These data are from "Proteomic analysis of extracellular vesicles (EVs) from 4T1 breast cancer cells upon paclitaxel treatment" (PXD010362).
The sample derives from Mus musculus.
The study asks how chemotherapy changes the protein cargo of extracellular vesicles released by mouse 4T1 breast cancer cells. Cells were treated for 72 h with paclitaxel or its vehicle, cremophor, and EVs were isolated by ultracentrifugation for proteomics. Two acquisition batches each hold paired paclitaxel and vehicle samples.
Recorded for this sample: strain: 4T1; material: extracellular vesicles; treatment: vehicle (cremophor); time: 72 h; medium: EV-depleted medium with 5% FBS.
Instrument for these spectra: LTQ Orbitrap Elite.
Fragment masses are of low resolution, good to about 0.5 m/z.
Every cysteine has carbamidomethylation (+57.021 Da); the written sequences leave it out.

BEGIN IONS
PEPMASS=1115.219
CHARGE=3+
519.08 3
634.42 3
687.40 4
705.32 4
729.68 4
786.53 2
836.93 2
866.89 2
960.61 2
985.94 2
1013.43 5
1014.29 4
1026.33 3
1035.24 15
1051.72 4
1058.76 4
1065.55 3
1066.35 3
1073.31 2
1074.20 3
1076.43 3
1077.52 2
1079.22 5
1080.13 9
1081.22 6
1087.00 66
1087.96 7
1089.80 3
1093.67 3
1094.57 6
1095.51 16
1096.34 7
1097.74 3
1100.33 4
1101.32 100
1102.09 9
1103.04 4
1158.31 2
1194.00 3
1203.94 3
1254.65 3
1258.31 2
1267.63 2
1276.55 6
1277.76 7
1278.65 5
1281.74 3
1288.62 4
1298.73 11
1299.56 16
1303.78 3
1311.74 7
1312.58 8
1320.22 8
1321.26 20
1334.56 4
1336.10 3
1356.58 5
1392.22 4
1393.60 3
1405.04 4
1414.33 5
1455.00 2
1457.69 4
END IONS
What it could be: unassigned